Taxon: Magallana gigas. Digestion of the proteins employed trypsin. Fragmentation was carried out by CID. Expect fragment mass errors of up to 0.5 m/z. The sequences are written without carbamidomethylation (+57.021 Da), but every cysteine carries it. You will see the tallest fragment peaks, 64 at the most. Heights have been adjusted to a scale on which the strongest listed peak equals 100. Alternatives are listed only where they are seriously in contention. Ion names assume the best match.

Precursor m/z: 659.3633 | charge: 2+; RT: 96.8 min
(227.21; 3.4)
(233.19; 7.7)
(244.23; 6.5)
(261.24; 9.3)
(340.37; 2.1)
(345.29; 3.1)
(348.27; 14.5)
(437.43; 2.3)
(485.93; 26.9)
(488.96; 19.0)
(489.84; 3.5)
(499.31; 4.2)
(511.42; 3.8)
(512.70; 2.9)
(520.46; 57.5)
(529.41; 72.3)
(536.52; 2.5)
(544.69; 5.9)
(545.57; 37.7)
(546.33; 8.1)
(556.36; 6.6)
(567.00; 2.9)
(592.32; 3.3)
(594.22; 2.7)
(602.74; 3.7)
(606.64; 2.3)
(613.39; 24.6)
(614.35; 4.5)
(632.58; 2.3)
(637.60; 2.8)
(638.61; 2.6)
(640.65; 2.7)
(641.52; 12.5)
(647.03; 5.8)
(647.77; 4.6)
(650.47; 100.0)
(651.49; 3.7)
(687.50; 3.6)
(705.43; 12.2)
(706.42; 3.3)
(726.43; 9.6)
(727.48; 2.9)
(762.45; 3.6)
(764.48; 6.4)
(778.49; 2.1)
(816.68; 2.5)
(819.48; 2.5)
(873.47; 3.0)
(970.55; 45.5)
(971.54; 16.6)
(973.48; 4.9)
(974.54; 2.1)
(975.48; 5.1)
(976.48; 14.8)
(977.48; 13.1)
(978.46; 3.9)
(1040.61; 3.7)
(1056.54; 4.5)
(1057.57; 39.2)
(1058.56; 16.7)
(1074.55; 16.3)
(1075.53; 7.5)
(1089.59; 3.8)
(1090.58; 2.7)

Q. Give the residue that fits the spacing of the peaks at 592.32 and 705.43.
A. A difference of 113.11 is observed; it matches leucine or isoleucine (L/I), residue mass 113.08.

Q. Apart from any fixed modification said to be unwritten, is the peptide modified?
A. No, nothing to report.

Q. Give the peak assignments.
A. 227.21 y2-17, 233.19 a2, 244.23 y2, 261.24 b2, 345.29 y3, 348.27 b3, 437.43 y9^2+, 485.93 y10^2+, 499.31 y5, 520.46 y11-18^2+, 529.41 y11^2+, 556.36 y6, 592.32 b5, 613.39 y7, 614.35 y7 iso1, 650.47 parent-18^2+, 687.50 b6-18, 705.43 b6, 706.42 b6 iso1, 726.43 y8, 727.48 y8 iso1, 762.45 b7, 819.48 b8, 873.47 y9, 970.55 y10, 971.54 y10 iso1, 973.48 b10, 974.54 b10 iso1, 1040.61 y11-17, 1056.54 b11-18, 1057.57 y11, 1058.56 y11 iso1, 1074.55 b11, 1075.53 b11 iso1

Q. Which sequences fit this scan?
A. IFSPFIGGPGTPK (prob. 99%)

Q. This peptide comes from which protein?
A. Tripartite motif-containing protein 2 (A0A8W8I272), residues 402 to 414; it is shared, with other genes numbering 4.

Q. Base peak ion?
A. m/z 650.47 is labelled parent-18^2+, which refers to the whole peptide after loss of water.

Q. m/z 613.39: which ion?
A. m/z 613.39 is assigned as y7, that is, the last 7 residues (GGPGTPK), charge 1+.

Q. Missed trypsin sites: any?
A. Zero.